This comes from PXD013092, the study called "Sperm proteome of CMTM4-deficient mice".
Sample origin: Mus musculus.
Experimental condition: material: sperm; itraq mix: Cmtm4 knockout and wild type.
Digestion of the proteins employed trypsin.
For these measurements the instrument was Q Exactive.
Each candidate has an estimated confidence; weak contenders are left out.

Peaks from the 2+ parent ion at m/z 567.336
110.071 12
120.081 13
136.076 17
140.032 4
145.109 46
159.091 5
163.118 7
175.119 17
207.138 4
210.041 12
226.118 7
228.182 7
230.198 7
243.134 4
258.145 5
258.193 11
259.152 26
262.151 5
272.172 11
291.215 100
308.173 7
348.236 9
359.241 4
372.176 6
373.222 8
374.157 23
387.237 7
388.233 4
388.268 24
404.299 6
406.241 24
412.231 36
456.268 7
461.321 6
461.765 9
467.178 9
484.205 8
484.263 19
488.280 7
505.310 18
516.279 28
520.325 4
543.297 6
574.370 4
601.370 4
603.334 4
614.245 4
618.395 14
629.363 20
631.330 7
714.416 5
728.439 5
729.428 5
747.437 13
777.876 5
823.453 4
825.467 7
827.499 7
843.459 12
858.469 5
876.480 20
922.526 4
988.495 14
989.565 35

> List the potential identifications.
[iTRAQ4plex]-LEELVDK[iTRAQ4plex]
Estimated probability: 0.99

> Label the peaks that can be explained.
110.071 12 unassigned
120.081 13 unassigned
136.076 17 unassigned
140.032 4 unassigned
145.109 46 tag ion
159.091 5 unassigned
163.118 7 unassigned
175.119 17 unassigned
207.138 4 unassigned
210.041 12 unassigned
226.118 7 unassigned
228.182 7 unassigned
230.198 7 a1
243.134 4 unassigned
258.145 5 unassigned
258.193 11 b1
259.152 26 unassigned
262.151 5 unassigned
272.172 11 unassigned
291.215 100 y1
308.173 7 unassigned
348.236 9 unassigned
359.241 4 a2
372.176 6 internal EEL
373.222 8 unassigned
374.157 23 unassigned
387.237 7 b2
388.233 4 y2-H2O
388.268 24 unassigned
404.299 6 unassigned
406.241 24 y2
412.231 36 unassigned
456.268 7 unassigned
461.321 6 unassigned
461.765 9 unassigned
467.178 9 unassigned
484.205 8 unassigned
484.263 19 unassigned
488.280 7 a3
505.310 18 y3
516.279 28 b3
520.325 4 unassigned
543.297 6 unassigned
574.370 4 unassigned
601.370 4 y4-NH3
603.334 4 unassigned
614.245 4 unassigned
618.395 14 y4
629.363 20 b4
631.330 7 unassigned
714.416 5 unassigned
728.439 5 unassigned
729.428 5 y5-H2O
747.437 13 y5
777.876 5 unassigned
823.453 4 unassigned
825.467 7 unassigned
827.499 7 unassigned
843.459 12 b6
858.469 5 y6-H2O
876.480 20 y6
922.526 4 unassigned
988.495 14 unassigned
989.565 35 unassigned

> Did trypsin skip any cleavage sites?
No.